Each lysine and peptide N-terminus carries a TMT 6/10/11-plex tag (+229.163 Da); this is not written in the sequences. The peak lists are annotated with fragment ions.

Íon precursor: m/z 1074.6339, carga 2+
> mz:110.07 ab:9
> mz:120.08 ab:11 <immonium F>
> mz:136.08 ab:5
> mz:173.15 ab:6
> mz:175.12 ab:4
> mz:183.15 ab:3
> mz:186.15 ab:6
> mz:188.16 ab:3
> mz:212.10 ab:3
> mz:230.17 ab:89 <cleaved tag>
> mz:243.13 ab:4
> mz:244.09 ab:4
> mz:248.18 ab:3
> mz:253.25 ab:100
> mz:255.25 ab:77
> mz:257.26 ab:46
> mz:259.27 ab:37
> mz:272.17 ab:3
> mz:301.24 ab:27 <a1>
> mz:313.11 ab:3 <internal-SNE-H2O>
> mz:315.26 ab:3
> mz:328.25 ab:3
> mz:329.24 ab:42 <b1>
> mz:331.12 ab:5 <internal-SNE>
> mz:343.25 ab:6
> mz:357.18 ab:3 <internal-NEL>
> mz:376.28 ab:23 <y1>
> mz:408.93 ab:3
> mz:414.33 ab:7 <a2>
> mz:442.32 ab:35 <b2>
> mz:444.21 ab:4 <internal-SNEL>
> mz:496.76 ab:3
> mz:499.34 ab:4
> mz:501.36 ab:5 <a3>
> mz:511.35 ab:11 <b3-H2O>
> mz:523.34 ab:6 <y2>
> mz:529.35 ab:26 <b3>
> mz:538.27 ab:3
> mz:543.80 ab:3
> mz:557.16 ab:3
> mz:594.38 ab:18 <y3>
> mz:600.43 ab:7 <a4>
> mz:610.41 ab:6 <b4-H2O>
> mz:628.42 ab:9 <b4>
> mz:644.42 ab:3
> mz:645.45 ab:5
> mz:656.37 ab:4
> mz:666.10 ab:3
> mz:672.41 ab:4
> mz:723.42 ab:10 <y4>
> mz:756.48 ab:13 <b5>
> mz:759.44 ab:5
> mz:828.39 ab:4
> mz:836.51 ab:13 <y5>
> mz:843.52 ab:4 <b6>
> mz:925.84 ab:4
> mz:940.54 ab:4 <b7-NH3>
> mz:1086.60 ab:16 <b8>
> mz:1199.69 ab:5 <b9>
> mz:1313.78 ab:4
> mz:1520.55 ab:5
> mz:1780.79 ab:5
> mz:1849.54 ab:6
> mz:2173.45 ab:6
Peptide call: VISVQSNELILEAFK
Probability correct: 99%
PTMs: only the fixed ones | Elemental formula: C93[13C]8H168N20[15N]2O28 | Error: -3.5 ppm | Intensity explained: 50% | Bond coverage: 13 of 14 | Precursor neutral mass: 2147.253 Da | Order not shown by the fragments: N7-E8

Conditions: The sample was taken from Lathyrus oleraceus subsp. oleraceus. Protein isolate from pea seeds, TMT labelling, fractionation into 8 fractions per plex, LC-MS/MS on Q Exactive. Sample conditions: material: seed protein isolate. Digestion: trypsin. Recorded on Q Exactive.